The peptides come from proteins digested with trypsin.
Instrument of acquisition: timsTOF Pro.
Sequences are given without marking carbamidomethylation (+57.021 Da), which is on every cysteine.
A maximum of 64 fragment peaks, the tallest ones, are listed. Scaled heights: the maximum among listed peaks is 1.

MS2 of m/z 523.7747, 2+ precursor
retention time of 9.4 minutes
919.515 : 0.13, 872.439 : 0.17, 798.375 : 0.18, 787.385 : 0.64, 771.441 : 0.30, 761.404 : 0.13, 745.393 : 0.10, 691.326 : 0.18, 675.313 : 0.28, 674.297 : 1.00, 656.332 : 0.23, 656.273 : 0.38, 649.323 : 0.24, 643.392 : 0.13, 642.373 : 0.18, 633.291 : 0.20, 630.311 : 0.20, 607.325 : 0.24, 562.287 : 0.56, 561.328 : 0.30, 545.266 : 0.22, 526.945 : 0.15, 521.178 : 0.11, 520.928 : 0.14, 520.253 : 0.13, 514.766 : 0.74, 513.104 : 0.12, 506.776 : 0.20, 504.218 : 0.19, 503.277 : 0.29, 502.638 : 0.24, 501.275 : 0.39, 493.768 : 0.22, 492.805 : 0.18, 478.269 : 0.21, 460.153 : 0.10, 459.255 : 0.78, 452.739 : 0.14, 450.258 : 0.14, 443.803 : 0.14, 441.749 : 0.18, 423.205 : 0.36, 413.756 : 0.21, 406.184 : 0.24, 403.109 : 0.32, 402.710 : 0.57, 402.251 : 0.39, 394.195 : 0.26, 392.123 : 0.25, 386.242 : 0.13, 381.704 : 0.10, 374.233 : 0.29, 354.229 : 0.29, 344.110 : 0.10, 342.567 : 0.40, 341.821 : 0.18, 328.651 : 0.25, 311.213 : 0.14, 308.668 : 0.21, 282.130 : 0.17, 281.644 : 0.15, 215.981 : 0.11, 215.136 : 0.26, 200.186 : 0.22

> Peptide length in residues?
8 residues in total.

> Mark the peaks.
y3 +ARR (402.251), y4 +C (562.287), y4++ (281.644), y5 +E (691.326), y6++ +I (402.710), y7++ +L (459.255), b7 (872.439), y4-NH3 (545.266), y5-NH3 (674.297), y6-NH3 (787.385), y6-NH3++ (394.195), a2 (215.136), precursor-H2O++ (514.766)

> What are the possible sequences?
ELIECARR
ID confidence: 0.99
Could also be: none found

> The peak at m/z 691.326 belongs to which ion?
The identity of the m/z 691.326 peak is y5: the last 5 residues (ECARR), charge 1+.

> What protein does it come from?
Talin 1 (TLN1, A0AC11B6Y6), residues 1966 to 1973 (shared; other genes: 1).

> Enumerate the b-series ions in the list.
b7.